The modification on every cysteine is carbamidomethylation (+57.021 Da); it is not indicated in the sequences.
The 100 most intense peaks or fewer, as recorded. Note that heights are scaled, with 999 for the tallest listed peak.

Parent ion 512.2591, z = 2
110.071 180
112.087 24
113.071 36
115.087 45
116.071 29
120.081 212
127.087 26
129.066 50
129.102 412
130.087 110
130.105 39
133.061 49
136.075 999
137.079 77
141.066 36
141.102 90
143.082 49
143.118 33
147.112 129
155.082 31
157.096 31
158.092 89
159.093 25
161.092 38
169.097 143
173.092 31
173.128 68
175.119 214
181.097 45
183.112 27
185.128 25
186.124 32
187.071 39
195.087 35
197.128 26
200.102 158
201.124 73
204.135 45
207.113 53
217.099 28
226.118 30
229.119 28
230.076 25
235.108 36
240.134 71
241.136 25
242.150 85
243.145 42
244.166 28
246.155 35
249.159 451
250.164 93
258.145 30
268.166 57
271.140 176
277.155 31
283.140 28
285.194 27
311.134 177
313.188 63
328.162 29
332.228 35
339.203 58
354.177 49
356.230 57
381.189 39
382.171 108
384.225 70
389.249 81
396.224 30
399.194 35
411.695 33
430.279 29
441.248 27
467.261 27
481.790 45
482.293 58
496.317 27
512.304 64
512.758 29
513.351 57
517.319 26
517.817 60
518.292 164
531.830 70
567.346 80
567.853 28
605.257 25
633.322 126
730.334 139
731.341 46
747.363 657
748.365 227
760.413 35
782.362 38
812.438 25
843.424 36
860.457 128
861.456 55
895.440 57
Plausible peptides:
- YINDETLR, almost certain, 99%
Modified residues: none; Formula: C44H70N12O16; Precursor mass error: +0.4 ppm; Explained intensity: 43%; Backbone bonds with an ion: 6 of 7; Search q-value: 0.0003; Protein's organism: Cupriavidus metallidurans; Order taken from the database: T6-L7
Peak annotations: 175.119 -> y1 | 389.249 -> y3 | 518.292 -> y4 | 633.322 -> y5 | 747.363 -> y6 | 860.457 -> y7 | 277.155 -> b2 | 158.092 -> y1-NH3 | 730.334 -> y6-NH3 | 843.424 -> y7-NH3 | 249.159 -> a2 | 112.087 -> imm(R-NH3) | 136.075 -> imm(Y) | 137.079 -> imm(Y) M+1 | 250.164 -> a2 M+1 | 731.341 -> y6-NH3 M+1 | 748.365 -> y6 M+1 | 861.456 -> y7 M+1

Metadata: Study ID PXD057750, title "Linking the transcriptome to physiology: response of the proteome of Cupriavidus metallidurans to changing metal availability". organism=Cupriavidus metallidurans CH34. Experimental condition: medium: Tris-buffered mineral salt medium with sodium gluconate. The digestion used trypsin. Spectra were acquired by HCD fragmentation; the instrument was Orbitrap Exploris 480.